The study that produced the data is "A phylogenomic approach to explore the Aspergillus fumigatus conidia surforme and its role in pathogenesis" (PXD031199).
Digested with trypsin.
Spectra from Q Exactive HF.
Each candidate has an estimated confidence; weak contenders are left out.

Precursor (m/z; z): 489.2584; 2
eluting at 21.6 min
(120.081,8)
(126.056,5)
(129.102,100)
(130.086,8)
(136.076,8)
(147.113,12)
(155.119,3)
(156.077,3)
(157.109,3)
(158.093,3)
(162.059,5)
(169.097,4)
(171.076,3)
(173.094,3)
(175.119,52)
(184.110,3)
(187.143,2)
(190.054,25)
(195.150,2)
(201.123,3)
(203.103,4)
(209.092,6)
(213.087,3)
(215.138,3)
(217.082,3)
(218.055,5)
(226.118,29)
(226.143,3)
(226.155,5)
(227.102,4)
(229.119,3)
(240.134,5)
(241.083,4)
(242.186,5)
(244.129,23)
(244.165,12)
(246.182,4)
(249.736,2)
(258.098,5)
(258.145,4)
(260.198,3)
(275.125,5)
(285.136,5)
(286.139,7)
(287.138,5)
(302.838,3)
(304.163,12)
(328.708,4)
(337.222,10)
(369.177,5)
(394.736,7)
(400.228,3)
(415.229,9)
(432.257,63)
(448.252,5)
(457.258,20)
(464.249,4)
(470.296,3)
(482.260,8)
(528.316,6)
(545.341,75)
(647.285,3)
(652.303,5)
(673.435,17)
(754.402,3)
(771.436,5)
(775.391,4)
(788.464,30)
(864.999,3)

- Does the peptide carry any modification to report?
  Yes, it has acetylation on the N-terminus and oxidation on M1.

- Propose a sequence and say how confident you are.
  [+42.0106]-M[+15.9949]DKIKER [secure]

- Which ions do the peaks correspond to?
  175.119 [y1] | 304.163 [y2] | 432.257 [y3] | 545.341 [y4] | 673.435 [y5] | 337.222 [y5++] | 788.464 [y6] | 394.736 [y6++] | 190.054 [b1] | 157.109 [y1-H2O] | 158.093 [y1-NH3] | 287.138 [y2-NH3] | 415.229 [y3-NH3] | 528.316 [y4-NH3] | 328.708 [y5-NH3++] | 771.436 [y6-NH3] | 241.083 [b2-CH4SO] | 369.177 [b3-CH4SO] | 482.260 [b4-CH4SO] | 162.059 [a1] | 457.258 [prec-CH4SO++] | 240.134 [internal KE-H2O] | 242.186 [internal KI] | 244.129 [internal DK] | 258.145 [internal KE]

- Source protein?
  Fungal specific transcription factor domain family protein (ABL_09482, A0A124BYW3, Aspergillus niger), residues 1 to 7; it is shared, with other genes numbering 2.

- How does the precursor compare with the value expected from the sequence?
  Theoretical m/z 489.2579; mass error +1.1 ppm.

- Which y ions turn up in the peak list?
  y1, y2, y3, y4, y5 and y6.